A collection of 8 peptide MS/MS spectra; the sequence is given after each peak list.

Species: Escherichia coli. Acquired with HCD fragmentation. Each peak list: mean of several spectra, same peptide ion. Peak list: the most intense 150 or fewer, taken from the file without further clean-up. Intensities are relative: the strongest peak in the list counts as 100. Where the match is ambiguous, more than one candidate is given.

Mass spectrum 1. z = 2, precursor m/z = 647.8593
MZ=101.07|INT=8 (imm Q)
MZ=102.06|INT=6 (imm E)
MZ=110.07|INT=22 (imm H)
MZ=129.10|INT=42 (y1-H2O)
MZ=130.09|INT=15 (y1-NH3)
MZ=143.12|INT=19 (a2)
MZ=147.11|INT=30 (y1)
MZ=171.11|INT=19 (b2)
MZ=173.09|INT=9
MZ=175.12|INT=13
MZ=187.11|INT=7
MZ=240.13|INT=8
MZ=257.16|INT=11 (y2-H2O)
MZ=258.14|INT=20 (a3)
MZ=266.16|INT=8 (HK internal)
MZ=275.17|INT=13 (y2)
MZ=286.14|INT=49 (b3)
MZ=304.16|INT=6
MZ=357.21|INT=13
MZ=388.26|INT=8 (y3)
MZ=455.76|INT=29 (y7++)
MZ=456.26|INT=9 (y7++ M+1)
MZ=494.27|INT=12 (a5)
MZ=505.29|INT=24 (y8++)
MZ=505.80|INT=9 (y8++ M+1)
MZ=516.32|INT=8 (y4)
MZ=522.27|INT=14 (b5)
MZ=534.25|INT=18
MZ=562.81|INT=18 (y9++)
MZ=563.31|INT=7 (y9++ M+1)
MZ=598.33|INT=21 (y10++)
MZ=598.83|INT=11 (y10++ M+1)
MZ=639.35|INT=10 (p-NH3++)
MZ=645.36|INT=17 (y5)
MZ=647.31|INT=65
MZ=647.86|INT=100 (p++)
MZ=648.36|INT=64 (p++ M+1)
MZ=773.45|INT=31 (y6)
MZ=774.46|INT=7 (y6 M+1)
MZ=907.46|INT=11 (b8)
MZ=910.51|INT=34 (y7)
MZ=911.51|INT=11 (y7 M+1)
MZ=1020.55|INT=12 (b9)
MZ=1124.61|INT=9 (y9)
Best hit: VADVHKEQLQK (secure)
Theoretical neutral mass: 1293.7041 Da; Share of listed intensity explained: 84%; Protein's organism: Escherichia coli

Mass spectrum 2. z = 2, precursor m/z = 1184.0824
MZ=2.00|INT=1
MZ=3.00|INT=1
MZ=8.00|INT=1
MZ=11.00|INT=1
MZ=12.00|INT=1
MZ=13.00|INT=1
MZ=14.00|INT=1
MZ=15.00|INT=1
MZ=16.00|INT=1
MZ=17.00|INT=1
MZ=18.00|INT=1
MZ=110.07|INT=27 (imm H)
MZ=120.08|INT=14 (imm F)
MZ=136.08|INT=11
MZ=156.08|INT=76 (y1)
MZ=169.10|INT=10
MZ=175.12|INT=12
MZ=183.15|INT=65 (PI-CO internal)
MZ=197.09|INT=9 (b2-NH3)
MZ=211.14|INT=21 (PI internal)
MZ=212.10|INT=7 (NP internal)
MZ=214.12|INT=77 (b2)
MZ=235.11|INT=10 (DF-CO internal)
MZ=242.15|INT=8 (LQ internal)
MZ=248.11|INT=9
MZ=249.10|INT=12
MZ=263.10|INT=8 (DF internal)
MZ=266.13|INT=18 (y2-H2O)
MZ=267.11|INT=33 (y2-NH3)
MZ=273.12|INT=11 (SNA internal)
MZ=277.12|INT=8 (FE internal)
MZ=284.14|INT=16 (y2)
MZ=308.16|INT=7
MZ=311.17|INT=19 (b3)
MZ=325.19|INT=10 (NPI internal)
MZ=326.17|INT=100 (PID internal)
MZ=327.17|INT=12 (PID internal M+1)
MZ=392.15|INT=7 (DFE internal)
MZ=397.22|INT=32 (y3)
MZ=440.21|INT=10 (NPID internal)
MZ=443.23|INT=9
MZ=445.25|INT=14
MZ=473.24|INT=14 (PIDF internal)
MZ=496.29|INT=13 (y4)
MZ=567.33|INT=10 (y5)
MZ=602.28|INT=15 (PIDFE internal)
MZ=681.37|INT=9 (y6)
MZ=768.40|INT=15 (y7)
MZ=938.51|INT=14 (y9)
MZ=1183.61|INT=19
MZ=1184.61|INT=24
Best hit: VNPIDFENSEGNLGLSNAVLQH (probable)
Theoretical neutral mass: 2366.1503 Da; Share of listed intensity explained: 84%; Protein's organism: Escherichia coli

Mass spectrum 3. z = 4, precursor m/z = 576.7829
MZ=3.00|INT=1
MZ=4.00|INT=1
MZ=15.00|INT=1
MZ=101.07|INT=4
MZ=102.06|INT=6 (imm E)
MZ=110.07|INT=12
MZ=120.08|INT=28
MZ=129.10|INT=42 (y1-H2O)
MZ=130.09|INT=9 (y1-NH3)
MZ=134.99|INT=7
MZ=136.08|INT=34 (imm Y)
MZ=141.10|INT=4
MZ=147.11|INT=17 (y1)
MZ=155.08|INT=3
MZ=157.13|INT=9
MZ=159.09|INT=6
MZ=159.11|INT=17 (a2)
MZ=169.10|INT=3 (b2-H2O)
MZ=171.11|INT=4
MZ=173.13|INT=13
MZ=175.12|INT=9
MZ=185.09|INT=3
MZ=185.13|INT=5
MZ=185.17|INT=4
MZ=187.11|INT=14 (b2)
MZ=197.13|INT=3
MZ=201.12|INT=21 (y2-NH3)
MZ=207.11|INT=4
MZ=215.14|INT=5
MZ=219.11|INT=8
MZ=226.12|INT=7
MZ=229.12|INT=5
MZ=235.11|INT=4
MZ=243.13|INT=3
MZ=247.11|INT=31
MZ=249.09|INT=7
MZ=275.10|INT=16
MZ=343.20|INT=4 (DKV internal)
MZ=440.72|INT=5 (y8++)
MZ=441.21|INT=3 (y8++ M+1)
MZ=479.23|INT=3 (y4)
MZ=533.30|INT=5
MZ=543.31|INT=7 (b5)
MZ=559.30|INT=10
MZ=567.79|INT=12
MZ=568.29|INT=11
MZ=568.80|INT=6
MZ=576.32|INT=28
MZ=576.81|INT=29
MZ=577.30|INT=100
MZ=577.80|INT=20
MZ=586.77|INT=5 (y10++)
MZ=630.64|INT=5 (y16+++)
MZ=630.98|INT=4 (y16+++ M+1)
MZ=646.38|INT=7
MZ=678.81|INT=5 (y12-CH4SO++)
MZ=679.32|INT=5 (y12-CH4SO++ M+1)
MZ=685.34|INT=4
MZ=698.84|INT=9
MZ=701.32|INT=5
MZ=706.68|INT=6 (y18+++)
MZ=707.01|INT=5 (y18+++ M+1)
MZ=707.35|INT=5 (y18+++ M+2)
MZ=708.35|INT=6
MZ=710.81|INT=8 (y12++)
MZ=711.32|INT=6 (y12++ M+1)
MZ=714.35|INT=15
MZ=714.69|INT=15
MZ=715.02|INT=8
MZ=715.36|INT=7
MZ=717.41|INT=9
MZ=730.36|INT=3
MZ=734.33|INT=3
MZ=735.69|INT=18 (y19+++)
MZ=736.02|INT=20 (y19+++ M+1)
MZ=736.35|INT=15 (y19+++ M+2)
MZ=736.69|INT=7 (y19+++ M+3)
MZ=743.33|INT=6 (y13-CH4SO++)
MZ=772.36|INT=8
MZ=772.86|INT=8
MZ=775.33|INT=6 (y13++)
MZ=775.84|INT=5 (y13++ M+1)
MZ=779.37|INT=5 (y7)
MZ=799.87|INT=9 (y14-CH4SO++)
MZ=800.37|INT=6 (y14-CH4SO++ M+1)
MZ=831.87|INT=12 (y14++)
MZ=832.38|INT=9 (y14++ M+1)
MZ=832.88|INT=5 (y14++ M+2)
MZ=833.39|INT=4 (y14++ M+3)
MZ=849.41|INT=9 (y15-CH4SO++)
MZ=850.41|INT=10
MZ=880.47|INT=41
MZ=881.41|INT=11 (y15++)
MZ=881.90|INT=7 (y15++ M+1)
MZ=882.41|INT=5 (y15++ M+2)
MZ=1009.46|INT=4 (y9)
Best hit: VSLDKVIETM[Oxidation]YETGKDM[Oxidation]NAK (secure)
Theoretical neutral mass: 2303.1025 Da; Share of listed intensity explained: 41%; Protein's organism: Escherichia coli

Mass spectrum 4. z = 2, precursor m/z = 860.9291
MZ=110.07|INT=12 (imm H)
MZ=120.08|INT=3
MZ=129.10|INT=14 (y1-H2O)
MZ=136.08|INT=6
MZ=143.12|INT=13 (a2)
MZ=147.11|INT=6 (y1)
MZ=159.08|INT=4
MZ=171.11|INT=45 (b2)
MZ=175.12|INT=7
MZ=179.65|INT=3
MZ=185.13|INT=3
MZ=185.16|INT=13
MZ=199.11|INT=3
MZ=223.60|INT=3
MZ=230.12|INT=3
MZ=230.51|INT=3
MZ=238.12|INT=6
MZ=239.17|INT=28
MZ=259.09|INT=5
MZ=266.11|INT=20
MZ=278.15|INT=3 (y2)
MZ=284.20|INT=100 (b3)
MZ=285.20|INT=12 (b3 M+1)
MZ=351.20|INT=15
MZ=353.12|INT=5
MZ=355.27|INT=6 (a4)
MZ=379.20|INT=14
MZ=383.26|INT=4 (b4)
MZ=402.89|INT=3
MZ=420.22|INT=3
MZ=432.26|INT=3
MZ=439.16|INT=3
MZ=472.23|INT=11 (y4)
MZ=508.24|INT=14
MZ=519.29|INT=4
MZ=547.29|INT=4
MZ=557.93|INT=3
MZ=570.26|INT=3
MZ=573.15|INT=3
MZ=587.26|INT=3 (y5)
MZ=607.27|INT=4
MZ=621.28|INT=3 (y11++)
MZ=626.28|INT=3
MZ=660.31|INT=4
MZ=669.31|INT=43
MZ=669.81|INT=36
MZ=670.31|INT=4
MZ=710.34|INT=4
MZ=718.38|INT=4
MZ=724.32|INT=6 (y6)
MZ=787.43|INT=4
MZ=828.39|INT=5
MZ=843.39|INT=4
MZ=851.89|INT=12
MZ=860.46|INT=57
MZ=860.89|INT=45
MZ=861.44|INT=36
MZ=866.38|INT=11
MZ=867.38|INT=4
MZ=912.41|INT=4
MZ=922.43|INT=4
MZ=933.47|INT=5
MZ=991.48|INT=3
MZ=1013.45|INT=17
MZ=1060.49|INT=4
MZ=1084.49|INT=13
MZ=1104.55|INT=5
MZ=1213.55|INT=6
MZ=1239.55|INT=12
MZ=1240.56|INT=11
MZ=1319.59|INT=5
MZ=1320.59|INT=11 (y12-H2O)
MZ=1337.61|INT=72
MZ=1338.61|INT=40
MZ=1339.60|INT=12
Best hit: VALVPTMGN[Deamidated]LHDGHMK (secure)
Theoretical neutral mass: 1719.8436 Da; Share of listed intensity explained: 27%; Protein's organism: Escherichia coli

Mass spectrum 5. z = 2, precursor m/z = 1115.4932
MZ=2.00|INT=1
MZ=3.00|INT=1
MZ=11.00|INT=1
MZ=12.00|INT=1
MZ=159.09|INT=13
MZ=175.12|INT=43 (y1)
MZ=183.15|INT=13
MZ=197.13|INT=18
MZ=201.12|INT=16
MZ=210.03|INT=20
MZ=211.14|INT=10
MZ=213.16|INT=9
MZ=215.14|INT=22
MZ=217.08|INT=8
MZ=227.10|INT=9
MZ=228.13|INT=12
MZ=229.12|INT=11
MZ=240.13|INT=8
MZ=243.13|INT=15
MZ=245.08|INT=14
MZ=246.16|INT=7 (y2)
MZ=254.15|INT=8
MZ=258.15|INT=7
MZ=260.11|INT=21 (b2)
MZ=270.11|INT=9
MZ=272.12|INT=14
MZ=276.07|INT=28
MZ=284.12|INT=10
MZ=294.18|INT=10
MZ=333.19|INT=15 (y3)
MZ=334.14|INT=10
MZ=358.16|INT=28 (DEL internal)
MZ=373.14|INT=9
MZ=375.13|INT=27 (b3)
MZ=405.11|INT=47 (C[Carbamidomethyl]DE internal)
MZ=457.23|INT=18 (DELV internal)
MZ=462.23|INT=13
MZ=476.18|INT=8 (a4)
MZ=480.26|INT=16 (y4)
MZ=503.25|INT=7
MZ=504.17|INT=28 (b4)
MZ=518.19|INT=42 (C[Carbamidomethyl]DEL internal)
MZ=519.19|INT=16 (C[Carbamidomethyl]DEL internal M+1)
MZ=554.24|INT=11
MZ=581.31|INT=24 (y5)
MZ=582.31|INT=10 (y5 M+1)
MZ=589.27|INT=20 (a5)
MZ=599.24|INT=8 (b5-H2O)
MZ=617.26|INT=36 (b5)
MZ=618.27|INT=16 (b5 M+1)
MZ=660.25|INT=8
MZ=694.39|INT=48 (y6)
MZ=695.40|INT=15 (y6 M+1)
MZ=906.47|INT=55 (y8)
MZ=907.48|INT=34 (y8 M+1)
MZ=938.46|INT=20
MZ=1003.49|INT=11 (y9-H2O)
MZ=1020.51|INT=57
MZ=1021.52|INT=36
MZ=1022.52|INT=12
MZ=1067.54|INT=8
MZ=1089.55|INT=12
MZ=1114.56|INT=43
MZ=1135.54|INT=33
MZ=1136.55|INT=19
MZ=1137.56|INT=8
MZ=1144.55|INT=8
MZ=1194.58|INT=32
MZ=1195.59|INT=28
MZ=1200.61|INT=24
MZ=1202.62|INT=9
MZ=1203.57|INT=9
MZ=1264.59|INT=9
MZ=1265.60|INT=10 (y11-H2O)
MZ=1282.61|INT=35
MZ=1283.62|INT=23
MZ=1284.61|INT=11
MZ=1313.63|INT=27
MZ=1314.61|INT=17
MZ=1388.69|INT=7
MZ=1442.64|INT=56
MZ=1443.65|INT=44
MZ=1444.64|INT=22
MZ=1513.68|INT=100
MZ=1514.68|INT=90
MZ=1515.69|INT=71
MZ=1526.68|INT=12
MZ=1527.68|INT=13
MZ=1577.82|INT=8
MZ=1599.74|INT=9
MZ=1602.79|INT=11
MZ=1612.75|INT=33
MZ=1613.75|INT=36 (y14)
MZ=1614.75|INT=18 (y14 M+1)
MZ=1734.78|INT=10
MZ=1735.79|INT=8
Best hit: VC[Carbamidomethyl]DELVAC[Carbamidomethyl]FDN[Deamidated]PDLTFSAR (secure)
Theoretical neutral mass: 2228.9718 Da; Share of listed intensity explained: 33%; Protein's organism: Escherichia coli

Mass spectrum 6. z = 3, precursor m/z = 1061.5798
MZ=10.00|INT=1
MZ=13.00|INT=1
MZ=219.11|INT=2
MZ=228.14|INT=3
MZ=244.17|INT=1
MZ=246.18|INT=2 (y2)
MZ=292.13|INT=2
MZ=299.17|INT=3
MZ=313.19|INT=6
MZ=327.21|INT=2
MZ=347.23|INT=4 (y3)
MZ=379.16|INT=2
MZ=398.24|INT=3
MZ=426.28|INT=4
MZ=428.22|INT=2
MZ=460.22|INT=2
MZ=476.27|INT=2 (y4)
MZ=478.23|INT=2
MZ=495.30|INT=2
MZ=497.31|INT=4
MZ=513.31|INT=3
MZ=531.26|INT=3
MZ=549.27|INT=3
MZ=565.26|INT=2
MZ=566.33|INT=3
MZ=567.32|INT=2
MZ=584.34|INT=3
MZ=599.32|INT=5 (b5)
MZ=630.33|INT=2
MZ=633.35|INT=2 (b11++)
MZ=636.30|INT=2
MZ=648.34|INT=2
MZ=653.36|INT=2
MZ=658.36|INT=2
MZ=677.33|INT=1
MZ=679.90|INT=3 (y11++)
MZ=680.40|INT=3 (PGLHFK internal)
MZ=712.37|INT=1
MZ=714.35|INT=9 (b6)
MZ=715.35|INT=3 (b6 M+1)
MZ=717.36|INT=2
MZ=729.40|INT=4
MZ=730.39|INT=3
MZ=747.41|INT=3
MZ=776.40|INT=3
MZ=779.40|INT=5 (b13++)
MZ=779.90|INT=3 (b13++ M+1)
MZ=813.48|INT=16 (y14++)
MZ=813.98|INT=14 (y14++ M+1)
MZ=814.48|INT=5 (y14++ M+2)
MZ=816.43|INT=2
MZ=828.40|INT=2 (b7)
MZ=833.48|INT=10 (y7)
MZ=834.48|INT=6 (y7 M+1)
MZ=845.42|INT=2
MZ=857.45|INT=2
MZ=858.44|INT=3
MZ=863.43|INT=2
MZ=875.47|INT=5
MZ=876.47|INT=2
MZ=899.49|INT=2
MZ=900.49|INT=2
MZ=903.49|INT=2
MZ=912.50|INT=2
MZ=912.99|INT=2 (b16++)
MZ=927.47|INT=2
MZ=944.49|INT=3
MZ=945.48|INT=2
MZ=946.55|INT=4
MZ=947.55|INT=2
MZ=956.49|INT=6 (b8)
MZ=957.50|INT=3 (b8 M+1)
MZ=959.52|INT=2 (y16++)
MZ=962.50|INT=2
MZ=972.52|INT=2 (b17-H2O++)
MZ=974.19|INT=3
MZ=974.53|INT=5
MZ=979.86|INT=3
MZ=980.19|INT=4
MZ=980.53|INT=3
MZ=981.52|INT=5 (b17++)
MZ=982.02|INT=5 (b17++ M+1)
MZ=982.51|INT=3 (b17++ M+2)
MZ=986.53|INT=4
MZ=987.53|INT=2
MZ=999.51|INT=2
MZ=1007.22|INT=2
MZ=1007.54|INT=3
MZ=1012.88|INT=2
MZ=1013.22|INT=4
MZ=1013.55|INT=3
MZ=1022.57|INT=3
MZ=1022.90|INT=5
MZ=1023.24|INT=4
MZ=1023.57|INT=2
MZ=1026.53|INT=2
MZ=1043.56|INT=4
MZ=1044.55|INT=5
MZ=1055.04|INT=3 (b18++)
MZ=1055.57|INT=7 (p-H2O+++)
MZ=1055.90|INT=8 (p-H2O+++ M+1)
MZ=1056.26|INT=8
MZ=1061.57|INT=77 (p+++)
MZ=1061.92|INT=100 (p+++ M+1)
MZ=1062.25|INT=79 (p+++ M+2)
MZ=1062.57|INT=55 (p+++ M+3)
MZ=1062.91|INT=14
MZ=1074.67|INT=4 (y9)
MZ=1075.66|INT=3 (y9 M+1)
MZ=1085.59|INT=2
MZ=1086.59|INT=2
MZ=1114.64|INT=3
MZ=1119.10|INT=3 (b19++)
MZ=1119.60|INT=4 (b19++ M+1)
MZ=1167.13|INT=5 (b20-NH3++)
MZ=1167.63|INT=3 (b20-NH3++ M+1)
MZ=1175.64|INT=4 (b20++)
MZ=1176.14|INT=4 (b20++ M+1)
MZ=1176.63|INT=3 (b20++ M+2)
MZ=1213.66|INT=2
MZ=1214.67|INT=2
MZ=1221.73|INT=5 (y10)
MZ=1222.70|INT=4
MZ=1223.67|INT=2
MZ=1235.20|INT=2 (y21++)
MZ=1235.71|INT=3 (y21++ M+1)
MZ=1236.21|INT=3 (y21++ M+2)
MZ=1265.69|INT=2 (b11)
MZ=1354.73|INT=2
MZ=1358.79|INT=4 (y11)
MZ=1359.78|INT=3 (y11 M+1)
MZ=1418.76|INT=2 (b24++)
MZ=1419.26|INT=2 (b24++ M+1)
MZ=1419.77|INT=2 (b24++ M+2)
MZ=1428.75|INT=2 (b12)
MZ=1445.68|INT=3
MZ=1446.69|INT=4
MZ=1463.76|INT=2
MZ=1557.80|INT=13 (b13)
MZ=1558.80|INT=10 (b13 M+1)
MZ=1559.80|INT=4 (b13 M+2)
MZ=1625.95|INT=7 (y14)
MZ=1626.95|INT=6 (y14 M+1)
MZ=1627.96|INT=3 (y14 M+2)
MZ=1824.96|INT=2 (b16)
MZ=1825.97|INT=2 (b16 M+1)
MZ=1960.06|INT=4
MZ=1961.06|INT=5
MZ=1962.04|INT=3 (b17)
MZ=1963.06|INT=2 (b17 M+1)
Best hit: VLRDDDNKPLVYEPGLHFKIPFIETVK (secure)
Theoretical neutral mass: 3181.7176 Da; Share of listed intensity explained: 69%; Protein's organism: Escherichia coli

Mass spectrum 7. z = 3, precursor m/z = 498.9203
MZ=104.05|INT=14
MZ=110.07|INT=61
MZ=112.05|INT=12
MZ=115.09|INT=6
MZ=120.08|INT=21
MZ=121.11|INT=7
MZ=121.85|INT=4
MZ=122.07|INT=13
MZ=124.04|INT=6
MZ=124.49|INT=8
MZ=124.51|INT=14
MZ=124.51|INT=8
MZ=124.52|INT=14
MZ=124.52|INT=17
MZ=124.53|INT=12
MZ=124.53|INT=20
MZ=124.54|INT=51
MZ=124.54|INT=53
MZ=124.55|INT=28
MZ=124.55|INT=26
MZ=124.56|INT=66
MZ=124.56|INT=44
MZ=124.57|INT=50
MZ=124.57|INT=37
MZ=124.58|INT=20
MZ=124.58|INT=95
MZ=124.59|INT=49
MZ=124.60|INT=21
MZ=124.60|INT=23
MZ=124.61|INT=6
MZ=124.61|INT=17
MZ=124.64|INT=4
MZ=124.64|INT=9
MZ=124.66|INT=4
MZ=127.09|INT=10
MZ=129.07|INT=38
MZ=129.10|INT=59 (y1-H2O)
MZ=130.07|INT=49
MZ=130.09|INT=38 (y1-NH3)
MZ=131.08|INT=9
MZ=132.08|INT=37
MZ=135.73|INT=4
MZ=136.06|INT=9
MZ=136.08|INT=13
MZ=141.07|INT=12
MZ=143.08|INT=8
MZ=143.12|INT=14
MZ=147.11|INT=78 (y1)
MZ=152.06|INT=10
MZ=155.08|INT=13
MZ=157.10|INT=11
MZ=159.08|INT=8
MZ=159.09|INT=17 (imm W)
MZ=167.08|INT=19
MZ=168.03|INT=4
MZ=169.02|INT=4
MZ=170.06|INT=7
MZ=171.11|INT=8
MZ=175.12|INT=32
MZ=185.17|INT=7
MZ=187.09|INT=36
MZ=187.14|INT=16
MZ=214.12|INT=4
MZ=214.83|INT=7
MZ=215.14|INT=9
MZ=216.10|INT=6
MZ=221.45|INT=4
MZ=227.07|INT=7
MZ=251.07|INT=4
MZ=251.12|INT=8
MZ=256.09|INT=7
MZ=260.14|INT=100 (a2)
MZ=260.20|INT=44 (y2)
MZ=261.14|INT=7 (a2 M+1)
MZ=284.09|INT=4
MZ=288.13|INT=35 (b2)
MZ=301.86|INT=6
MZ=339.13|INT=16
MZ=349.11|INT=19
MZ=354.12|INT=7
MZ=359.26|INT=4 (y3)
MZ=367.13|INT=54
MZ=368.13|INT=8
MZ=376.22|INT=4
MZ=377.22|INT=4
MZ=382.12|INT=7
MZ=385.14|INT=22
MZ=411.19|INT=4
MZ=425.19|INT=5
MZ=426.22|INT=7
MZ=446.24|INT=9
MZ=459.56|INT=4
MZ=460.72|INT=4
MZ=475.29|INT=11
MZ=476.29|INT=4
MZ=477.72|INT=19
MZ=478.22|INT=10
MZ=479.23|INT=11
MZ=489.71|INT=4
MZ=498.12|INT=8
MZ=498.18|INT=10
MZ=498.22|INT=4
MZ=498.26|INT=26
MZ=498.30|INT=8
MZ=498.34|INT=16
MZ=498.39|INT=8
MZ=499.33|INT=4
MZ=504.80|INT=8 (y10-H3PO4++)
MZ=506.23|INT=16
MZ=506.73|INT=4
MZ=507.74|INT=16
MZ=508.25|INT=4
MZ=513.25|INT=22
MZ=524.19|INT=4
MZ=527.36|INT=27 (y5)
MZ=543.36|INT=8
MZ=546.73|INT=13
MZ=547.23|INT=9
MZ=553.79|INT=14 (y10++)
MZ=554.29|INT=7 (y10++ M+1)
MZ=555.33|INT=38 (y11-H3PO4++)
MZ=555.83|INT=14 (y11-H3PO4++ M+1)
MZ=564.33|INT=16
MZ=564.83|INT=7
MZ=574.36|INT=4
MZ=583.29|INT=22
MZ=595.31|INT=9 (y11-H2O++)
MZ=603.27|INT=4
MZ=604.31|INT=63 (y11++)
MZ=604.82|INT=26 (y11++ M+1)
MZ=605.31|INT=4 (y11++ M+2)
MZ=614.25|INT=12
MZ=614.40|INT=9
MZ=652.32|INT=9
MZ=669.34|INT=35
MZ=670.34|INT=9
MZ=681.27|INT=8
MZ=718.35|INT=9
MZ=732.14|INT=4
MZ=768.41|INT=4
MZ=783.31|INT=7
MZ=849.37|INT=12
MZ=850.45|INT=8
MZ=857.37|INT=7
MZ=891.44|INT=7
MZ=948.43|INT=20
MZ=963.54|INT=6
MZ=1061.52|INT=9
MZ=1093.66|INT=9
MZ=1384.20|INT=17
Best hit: TWTGQGRT[Phospho]PAVIK (probable)
Theoretical neutral mass: 1493.7392 Da; Share of listed intensity explained: 23%; Protein's organism: Escherichia coli

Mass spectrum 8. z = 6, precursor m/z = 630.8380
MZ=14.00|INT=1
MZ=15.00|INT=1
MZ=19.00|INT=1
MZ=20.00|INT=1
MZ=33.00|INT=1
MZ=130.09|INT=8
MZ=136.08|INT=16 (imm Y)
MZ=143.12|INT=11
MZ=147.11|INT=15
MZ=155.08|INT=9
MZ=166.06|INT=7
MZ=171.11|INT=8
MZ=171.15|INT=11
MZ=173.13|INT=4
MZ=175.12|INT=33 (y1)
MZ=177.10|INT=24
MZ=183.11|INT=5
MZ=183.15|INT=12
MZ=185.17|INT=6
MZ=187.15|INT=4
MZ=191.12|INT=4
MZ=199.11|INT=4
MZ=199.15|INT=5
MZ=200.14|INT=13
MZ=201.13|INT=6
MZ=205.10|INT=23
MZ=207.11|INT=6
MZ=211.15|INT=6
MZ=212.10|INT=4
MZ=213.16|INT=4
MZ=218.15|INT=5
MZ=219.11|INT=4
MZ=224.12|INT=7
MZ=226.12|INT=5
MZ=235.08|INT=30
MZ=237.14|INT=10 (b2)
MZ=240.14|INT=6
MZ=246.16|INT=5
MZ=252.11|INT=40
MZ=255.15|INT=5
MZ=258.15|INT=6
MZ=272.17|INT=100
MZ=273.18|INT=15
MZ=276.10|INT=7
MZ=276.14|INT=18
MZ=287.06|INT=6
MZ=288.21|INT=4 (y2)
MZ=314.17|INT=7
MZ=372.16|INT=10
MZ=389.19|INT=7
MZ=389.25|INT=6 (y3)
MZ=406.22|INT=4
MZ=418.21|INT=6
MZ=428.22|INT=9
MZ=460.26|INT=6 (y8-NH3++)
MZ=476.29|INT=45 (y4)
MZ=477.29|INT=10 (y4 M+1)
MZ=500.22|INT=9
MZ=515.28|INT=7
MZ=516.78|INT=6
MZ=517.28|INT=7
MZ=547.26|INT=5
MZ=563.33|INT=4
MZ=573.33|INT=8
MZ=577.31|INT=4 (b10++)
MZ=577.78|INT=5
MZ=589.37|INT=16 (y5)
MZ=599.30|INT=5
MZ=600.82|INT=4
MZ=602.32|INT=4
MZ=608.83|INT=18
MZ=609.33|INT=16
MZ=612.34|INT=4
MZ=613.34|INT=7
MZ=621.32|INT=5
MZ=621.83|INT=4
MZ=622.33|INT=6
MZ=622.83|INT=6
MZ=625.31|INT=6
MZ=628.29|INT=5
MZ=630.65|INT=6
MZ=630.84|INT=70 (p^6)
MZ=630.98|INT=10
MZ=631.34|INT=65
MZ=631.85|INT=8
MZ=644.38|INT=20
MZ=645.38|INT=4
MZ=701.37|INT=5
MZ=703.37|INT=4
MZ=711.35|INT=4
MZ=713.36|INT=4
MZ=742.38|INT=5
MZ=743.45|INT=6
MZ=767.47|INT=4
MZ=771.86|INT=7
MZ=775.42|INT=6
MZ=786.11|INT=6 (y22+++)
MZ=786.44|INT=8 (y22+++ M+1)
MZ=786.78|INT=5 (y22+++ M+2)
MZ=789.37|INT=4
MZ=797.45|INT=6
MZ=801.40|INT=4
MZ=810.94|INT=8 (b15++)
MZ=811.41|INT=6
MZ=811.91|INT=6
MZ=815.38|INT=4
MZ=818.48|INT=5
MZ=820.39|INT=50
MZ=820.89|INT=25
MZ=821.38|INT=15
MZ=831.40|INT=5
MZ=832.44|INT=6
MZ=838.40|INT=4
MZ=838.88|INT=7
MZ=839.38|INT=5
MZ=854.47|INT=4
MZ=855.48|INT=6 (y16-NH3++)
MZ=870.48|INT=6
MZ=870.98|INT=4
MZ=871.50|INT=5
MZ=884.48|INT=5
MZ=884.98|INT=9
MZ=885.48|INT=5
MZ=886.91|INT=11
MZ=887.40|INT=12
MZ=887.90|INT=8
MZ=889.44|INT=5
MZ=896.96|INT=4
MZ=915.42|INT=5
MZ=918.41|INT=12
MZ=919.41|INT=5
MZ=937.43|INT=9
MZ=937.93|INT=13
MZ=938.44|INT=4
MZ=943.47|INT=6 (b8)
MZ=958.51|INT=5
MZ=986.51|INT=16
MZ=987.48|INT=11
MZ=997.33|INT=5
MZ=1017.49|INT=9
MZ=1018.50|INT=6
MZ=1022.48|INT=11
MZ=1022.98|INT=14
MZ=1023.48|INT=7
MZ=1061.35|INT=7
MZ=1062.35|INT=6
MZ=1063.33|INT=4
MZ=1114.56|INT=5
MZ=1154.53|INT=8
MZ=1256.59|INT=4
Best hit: VHM[Oxidation]AHITHPLVGDPVYGGRPRPPKGASEAFISTLR (probable)
Theoretical neutral mass: 3778.9842 Da; Share of listed intensity explained: 18%; Protein's organism: Escherichia coli